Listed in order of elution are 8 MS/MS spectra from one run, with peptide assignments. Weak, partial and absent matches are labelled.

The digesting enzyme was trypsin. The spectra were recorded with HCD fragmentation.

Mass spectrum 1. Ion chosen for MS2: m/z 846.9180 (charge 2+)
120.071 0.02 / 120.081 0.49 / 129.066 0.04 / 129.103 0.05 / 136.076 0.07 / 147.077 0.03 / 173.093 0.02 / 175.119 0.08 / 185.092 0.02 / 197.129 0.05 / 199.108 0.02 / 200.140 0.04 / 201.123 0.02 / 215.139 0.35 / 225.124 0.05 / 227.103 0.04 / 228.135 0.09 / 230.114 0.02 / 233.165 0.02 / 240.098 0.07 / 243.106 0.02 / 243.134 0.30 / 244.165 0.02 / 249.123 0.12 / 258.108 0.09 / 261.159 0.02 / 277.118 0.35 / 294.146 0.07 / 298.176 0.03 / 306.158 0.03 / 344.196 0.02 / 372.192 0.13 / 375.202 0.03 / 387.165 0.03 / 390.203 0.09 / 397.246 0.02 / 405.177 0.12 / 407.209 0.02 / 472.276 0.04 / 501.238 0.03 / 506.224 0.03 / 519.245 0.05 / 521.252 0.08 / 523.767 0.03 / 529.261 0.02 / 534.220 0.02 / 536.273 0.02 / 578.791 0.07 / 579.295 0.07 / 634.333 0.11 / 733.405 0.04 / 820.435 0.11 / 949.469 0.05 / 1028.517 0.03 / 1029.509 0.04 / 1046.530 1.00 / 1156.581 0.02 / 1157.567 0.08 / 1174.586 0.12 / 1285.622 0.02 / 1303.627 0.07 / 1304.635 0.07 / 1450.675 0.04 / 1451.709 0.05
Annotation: no ion series assigned
Suggested sequence: no reliable match
Precursor neutral mass: 1691.821 Da

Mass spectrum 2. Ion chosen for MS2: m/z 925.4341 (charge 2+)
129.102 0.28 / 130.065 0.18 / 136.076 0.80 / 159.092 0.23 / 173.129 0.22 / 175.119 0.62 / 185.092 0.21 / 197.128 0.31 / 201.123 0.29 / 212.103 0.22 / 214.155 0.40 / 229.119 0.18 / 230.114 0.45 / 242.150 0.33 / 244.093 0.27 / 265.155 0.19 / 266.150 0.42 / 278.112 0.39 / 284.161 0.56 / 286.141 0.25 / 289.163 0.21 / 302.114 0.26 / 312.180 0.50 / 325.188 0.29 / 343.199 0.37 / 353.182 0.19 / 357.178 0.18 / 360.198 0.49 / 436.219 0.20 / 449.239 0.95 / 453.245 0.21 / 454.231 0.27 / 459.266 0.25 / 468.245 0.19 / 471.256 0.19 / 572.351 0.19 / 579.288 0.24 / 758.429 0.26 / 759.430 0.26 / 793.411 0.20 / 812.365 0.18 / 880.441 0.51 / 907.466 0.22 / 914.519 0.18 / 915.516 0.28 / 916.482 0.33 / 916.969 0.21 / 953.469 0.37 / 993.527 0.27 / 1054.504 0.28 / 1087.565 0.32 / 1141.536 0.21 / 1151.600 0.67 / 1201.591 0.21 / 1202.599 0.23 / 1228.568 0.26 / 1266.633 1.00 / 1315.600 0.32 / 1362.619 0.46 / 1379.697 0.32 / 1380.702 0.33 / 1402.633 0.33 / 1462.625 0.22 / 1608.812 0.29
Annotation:
ion	m/z
y1	175.119
y3	289.163
y4	360.198
y5	459.266
y6	572.351
y7	758.429
y9	914.519
y12	1201.591
b2	229.119
b3	286.141
b4	357.178
a2	201.123
immonium W	159.092
y7 isotope	759.430
y9 isotope	915.516
y12 isotope	1202.599
Suggested sequence: LDGAMC(+57.02)DGDGVWLVAGGR at M+1 [90%]
Precursor neutral mass: 1848.854 Da (M+1 peak)

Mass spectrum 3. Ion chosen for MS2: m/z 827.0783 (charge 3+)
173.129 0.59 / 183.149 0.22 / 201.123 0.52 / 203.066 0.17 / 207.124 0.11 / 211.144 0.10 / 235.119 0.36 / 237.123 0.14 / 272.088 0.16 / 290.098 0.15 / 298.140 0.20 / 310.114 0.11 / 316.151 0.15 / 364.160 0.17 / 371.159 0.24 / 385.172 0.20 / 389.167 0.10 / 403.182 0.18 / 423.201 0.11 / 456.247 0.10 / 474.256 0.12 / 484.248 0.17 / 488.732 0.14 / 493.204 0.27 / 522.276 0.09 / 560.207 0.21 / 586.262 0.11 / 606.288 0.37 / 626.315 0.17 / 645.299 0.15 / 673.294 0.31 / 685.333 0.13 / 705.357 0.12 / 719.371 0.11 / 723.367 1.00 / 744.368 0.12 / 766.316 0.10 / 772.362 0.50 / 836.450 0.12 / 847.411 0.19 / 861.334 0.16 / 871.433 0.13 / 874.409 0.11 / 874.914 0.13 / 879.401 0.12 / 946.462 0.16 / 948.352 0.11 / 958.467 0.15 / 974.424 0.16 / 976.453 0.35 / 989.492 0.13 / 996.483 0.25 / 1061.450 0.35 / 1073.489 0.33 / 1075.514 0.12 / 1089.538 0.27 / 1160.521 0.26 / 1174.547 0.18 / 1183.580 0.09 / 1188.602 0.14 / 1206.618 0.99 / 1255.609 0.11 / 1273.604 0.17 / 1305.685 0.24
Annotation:
ion	m/z
y5	626.315
y6	723.367
y7	836.450
y8	996.483
y10	1206.618
y11	1305.685
y17++	989.492
y21++	1183.580
b2	201.123
b3	316.151
b4	403.182
b10	1061.450
b11	1174.547
b12	1273.604
y6-H2O	705.357
y10-H2O	1188.602
b3-H2O	298.140
b4-H2O	385.172
a2	173.129
internal PI-CO	183.149
internal SD	203.066
internal PH-CO	207.124
internal PI	211.144
internal PH	235.119
internal SDS-H2O	272.088
internal SDS	290.098
internal GDH	310.114
internal PHE	364.160
internal SDSV	389.167
internal GDHI	423.201
internal PHEE	493.204
internal PHEEL	606.288
Suggested sequence: LSDSVSYGDHIVPIC(+57.02)LPHEELV [99%]
Precursor error: +1.2 ppm; Precursor neutral mass: 2478.213 Da

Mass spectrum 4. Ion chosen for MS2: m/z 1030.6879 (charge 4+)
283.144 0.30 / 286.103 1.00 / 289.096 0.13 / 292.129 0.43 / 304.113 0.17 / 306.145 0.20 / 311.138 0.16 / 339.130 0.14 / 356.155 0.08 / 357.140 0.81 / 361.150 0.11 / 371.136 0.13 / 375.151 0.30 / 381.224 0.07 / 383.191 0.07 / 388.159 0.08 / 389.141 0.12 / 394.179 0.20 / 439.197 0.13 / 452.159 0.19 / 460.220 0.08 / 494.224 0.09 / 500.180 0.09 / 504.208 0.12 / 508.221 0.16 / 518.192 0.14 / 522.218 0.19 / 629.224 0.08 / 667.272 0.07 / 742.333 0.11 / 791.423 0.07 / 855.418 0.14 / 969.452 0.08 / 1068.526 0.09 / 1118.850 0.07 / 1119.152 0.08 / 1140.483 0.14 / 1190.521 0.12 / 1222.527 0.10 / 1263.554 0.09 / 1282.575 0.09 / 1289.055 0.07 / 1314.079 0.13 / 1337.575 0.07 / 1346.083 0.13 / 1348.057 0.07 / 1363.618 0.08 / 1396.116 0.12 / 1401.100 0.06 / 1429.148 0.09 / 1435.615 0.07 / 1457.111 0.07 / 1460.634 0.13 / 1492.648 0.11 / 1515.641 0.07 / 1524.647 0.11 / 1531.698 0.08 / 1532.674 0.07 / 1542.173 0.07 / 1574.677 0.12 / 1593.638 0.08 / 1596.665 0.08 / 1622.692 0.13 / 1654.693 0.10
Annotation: no ion series assigned
Suggested sequence: no peptide assigned
Precursor neutral mass: 4118.722 Da

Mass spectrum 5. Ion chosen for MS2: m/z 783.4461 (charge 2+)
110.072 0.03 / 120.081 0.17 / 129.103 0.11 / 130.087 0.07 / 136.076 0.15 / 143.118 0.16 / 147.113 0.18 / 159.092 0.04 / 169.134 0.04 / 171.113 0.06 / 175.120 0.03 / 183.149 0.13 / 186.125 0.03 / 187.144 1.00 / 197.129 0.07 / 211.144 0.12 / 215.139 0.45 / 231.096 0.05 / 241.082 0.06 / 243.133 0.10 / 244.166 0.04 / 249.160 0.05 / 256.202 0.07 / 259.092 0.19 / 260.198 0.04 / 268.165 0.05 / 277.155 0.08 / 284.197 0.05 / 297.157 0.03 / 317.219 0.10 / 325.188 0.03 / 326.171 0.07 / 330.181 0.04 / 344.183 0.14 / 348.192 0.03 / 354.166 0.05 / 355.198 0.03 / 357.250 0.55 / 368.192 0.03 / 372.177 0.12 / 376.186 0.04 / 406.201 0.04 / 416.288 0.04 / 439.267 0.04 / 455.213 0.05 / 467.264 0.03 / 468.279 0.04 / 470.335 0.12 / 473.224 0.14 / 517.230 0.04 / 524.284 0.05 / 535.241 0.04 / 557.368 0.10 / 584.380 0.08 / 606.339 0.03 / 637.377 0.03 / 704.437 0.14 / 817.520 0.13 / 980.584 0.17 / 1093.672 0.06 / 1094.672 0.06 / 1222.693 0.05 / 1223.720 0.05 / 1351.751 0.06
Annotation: no ion series assigned
Suggested sequence: no reliable match
Precursor neutral mass: 1564.878 Da

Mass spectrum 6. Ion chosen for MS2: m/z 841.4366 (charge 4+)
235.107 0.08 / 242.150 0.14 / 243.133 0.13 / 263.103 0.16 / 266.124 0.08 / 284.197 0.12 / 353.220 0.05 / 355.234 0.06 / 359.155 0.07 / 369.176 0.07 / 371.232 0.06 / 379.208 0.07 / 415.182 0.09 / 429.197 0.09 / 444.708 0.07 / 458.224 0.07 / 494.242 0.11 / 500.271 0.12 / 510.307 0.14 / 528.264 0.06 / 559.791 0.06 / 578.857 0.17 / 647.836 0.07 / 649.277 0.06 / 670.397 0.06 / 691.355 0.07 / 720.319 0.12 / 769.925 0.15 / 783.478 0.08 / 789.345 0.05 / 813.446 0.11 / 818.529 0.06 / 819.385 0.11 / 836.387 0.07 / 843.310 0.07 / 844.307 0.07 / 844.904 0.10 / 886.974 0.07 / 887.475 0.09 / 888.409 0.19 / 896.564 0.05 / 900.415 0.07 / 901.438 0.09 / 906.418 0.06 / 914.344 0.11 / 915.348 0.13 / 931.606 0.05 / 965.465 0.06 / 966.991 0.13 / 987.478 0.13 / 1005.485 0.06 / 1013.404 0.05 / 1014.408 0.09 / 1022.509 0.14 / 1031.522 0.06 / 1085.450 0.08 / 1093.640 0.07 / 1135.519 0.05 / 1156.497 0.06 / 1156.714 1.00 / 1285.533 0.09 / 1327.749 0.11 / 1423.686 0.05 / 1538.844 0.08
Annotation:
ion	m/z
y4	510.307
y10	1093.640
y12	1327.749
y14	1538.844
y14++	769.925
y15++	813.446
y16++	886.974
y17++	966.991
b2	263.103
b6	649.277
b7	720.319
b8	819.385
b9	906.418
b10	1005.485
y3-H2O	355.234
y6-NH3++	353.220
y18-NH3++	1022.509
b9-H2O	888.409
b10-H2O	987.478
a2	235.107
internal AAV	242.150
internal VLA	284.197
internal DTAA	359.155
internal LHQ	379.208
y16++ isotope	887.475
Suggested sequence: FDVDTAAVSVLALQC(+57.02)FSPNPHGVQSVLHQIL [90%]
Precursor error: +1.3 ppm; Precursor neutral mass: 3361.717 Da

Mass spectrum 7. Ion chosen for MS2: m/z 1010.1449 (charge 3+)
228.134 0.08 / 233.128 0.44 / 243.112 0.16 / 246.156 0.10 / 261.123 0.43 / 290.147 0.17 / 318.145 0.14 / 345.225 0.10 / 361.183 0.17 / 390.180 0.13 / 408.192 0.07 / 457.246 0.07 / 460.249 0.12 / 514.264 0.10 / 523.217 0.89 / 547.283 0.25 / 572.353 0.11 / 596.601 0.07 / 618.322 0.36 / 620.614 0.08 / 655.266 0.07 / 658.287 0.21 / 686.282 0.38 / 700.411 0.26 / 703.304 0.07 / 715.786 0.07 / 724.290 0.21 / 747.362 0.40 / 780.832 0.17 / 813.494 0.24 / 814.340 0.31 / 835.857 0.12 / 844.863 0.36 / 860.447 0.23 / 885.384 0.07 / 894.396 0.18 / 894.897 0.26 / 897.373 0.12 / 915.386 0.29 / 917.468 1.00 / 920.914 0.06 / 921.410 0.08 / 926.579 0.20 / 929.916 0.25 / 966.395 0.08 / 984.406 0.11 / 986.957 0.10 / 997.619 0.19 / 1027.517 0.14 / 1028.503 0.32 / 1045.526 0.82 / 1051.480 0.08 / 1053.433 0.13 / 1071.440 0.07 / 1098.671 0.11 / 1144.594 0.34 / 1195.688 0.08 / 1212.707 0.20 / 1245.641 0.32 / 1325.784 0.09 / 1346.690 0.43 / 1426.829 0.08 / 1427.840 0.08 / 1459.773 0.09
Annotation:
ion	m/z
y2	290.147
y3	361.183
y4	460.249
y5	547.283
y6	618.322
y7	747.362
y8	860.447
y9	917.468
y10	1045.526
y11	1144.594
y12	1245.641
y13	1346.690
y14	1459.773
b2	261.123
b3	408.192
b4	523.217
b5	686.282
b6	814.340
b7	915.386
y10-H2O	1027.517
y10-NH3	1028.503
y10-H2O++	514.264
b2-H2O	243.112
b3-H2O	390.180
b7-H2O	897.373
b8-H2O	984.406
b9-H2O	1071.440
a2	233.128
a5	658.287
internal VQ	228.134
internal YGP	318.145
Suggested sequence: (+26.02)-FSFDYQTSSYGPYLTTVQGLEASVADR [90%]
Precursor error: -0.3 ppm; Precursor neutral mass: 3027.413 Da

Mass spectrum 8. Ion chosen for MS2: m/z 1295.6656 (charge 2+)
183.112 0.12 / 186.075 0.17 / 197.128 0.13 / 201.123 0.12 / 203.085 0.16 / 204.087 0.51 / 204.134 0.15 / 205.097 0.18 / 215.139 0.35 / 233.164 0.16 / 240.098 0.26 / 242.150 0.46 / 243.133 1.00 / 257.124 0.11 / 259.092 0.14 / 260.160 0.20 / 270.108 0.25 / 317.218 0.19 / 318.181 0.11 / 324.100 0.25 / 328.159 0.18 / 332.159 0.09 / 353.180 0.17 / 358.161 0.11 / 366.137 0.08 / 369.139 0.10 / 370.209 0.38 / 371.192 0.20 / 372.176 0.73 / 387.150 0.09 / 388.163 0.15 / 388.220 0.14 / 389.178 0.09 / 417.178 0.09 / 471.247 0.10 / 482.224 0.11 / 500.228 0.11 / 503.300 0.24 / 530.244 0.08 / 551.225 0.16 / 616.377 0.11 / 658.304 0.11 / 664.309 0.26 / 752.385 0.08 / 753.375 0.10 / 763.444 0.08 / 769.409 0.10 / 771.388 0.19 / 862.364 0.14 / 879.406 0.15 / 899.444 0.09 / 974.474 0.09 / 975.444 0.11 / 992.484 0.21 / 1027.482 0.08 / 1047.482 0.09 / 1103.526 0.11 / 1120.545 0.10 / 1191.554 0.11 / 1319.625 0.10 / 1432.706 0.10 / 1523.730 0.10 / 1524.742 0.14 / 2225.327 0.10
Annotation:
ion	m/z
y2	260.160
y3	388.220
b2	324.100
b4	551.225
b5	664.309
b7	879.406
b8	992.484
b9	1120.545
b11	1319.625
b12	1432.706
y2-H2O	242.150
y2-NH3	243.133
y3-H2O	370.209
y3-NH3	371.192
b7-NH3	862.364
b8-H2O	974.474
b8-NH3	975.444
b9-NH3	1103.526
internal QAQ	328.159
internal EEQ-H2O	369.139
internal LEE	372.176
internal EEQ	387.150
internal C(+57.02)VQ	388.163
Suggested sequence: YC(+57.02)VQLSQIQAQISALEEQLQQI [90%]
Precursor error: +2.2 ppm; Precursor neutral mass: 2589.317 Da